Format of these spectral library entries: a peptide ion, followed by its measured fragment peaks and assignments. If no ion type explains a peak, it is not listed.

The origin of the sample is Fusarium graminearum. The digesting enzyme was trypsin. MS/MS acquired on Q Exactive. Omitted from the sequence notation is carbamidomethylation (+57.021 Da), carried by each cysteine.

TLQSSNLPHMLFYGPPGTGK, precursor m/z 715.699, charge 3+
187.145	100.0 <a2>
198.088	3.2 <internal QS-H2O>
202.083	3.5 <internal SN>
204.135	6.5 <y2>
207.124	2.7 <internal PH-CO>
215.139	16.4 <b2>
216.099	3.3 <internal QS>
235.120	12.7 <internal PH>
242.151	2.8 <internal LQ>
289.114	4.6 <internal SSN>
305.182	4.9 <y3>
362.205	3.5 <y4>
366.160	4.4 <internal PHM>
402.199	2.8 <internal SSNL>
410.203	3.9 <internal PPGTG>
417.173	3.3 <internal QSSN>
441.246	3.0 <y5-H2O>
459.257	13.7 <y5>
479.244	3.9 <internal LPHM>
538.301	5.1 <y6-H2O>
556.310	32.6 <y6>
595.322	4.0 <y7-H2O>
613.332	32.5 <y7>
626.312	4.2 <internal PHMLF>
652.825	6.2 <y12²⁺>
692.346	3.3 <y13-H2O²⁺>
701.354	13.5 <y13²⁺>
776.396	17.6 <y8>
789.379	2.8 <internal PHMLFY>
858.434	2.8 <y16²⁺>
858.934	3.5 <y16²⁺ 13C>
901.952	9.4 <y17²⁺>
902.454	12.8 <y17²⁺ 13C>
923.467	16.1 <y9>
956.973	4.2 <y18-H2O²⁺>
957.471	13.8 <y18-NH3²⁺>
965.990	3.7 <y18²⁺>
991.473	6.8 <b19-NH3²⁺>
1036.553	12.9 <y10>
1167.593	10.8 <y11>
1304.652	5.2 <y12>
1401.708	25.2 <y13>
How sure: 99%

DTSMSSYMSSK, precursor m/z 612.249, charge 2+
88.040	7.7 <a1>
104.054	30.2 <imm(M)>
129.103	19.7 <y1-H2O>
130.086	6.6 <y1-NH3>
136.076	22.0 <imm(Y)>
147.113	18.8 <y1>
175.072	5.2 <internal SS>
189.088	80.4 <a2>
191.085	20.7 <internal SM-CO>
199.072	61.7 <b2-H2O>
216.134	5.3 <y2-H2O>
217.083	30.5 <b2>
219.081	15.7 <internal SM>
234.145	22.0 <y2>
286.104	69.2 <b3-H2O>
288.102	7.8 <internal SMS-H2O>
304.115	14.4 <b3>
306.115	5.4 <internal SMS>
320.124	12.4 <internal SSY-H2O>
321.178	59.8 <y3>
338.136	18.8 <internal SSY>
452.220	31.3 <y4>
469.178	7.1 <internal MSSY>
615.283	20.5 <y5>
702.315	34.9 <y6>
771.332	11.4 <y7-H2O>
789.347	100.0 <y7>
920.390	32.4 <y8>
989.403	6.1 <y9-H2O>
1007.419	48.5 <y9>
How sure: 99%